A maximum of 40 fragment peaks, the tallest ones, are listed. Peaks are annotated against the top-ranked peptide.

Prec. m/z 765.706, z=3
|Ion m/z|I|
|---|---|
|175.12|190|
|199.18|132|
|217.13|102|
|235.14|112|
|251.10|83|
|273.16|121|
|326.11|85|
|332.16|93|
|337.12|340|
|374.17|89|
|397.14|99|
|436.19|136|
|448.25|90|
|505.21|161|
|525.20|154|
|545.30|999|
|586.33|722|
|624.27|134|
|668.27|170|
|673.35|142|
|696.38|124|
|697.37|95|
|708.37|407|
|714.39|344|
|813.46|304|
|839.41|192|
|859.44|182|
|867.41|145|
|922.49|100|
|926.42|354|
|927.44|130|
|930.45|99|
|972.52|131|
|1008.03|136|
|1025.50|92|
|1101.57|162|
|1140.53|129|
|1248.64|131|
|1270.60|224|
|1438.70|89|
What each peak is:
mz,ion
545.30,y5+
708.37,y6+
337.12,b2+
1270.60,b10+
839.41,y7+
175.12,y1+
668.27,b5-H2O+
505.21,b4-H2O+
436.19,b3+
1140.53,y10+
273.16,y5++
1025.50,y9+
448.25,y4+
1438.70,b12-H2O+
251.10,internal SY
Likeliest peptide: [Acetyl]-MYVSYLLDKDVSMYPSSVR (secure)
Calculated mass: 2294.0963 Da
Backbone bonds with an ion: 9 of 18
Species: Mus musculus
Residues whose order the peaks leave open: M1-Y2, S4-K9, V11-S12, S16-V18

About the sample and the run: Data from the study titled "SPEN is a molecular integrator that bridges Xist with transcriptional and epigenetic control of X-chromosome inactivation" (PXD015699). The sample was taken from Mus musculus. Recorded for this sample: material: nuclear extract; extract: GFP-trap immunoprecipitate. Proteolysis: trypsin. Fragment spectra were generated by HCD and measured on Q Exactive HF-X.